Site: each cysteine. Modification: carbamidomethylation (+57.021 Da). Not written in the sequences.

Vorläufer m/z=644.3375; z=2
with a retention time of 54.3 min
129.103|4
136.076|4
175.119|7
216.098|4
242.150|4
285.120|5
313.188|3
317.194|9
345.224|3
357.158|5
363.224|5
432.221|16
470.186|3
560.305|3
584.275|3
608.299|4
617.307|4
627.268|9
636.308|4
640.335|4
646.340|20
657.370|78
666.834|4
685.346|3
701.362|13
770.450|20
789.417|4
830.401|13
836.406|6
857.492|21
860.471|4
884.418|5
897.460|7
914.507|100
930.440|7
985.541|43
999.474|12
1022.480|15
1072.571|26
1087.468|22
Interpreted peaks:
175.119,y1
216.098,b3
242.150,int. LQ
285.120,b4-H2O
560.305,y5
640.335,y6-NH3
657.370,y6
770.450,y7
857.492,y8
914.507,y9
985.541,y10
1072.571,y11
Interpretation: SGASAGSLPLQSGR
Confidence in the match: 99%
PTMs: none
Error: +2.0 ppm
Explained intensity: 60%
Taxon: Toxoplasma gondii
Measured neutral mass: 1286.660 Da
Stretches of unproven order: S1-A3, L10-G13

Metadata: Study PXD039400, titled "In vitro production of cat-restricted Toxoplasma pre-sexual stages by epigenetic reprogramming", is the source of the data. The study's record names Homo sapiens and Toxoplasma gondii RH. The sample: strain: RH AP2XII-1 mAID / AP2XI-2 mAID; material: infected human foreskin fibroblast cells; genotype: AP2XII-1 and AP2XI-2 conditional double knockdown (auxin-inducible degron); treatment: indole-3-acetic acid (AP2 depletion); time: 48 h; medium: DMEM with 10% fetal bovine serum. Cleaved with trypsin. Data acquired on Q Exactive HF.